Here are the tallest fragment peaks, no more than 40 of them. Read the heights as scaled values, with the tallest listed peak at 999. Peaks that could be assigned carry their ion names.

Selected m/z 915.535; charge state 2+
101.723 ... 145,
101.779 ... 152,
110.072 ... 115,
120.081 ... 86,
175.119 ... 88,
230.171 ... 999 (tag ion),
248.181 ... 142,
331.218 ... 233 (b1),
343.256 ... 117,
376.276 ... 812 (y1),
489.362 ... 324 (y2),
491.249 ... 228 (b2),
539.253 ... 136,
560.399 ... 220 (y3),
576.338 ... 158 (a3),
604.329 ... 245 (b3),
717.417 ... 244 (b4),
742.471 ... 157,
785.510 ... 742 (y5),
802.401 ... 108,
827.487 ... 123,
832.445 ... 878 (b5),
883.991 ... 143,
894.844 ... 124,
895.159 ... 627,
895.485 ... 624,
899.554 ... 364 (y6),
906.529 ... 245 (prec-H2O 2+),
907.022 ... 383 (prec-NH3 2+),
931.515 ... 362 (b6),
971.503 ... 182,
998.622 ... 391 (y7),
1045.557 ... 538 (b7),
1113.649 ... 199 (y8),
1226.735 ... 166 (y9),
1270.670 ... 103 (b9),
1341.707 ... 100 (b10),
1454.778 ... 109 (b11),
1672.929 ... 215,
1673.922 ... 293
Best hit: [TMT6plex]-TC[Carbamidomethyl]ILDVNPQALK[TMT6plex], probability 0.99
Chemical formula: C75[13C]8H142N18[15N]2O23S; Calculated mass: 1829.0487 Da; Backbone bonds with an ion: 10 of 11; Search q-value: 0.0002; From protein: Protein associated with LIN7 2, MAGUK p55 family member (Pals2, B5DFE0); Location: 457-468

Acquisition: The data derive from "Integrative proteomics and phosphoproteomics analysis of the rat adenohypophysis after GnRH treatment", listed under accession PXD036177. The biological source of the sample is Rattus norvegicus. Experimental condition: material: adenohypophysis; multiplexed conditions: negative control and GnRH (gonadorelin) treated. Peptides were produced with trypsin as the protease. Fragmentation was carried out by HCD, with Q Exactive HF as the instrument.